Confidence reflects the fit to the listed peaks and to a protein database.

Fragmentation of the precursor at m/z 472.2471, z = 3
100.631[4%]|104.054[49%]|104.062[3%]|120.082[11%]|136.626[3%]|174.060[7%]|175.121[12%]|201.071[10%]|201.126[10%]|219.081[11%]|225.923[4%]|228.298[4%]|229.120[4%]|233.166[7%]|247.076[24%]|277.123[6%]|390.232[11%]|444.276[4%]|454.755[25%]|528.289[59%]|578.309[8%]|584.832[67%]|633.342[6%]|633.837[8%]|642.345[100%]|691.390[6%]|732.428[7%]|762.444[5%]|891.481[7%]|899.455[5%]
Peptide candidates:
#1 MDLFEALYTRR, confident
Formula: C63H99N17O18S | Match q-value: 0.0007 | Protein: Nitroreductase family protein (C3Y92_15275, A0A4P6HN77) | Observed mass: 1413.719 Da | Order taken from the database: A6-R10
Matched peaks: y10(2+) 642.345; y9(2+) 584.832; y8(2+) 528.289; imm M 104.054; y7(2+) 454.755; b2 247.076; y1 175.121; y6(2+) 390.232; a2 219.081; imm F 120.082; int(DL-CO) 201.126; y4-NH3 578.309; y10-NH3(2+) 633.837; y7-NH3 891.481; y10-H2O(2+) 633.342; y5-NH3 691.390; int(DL) 229.120

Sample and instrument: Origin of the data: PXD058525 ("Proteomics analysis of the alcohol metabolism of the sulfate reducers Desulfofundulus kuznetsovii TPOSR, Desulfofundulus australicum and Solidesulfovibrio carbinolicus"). Experimental condition: material: cells; genotype: wild type; treatment: electron donor: ethanol; dose: 20 mM; medium: sulfate basal medium with cobalt and vitamin B12; time: mid-exponential phase. The sample was digested using trypsin. Instrument: Orbitrap Exploris 480; fragmentation: HCD.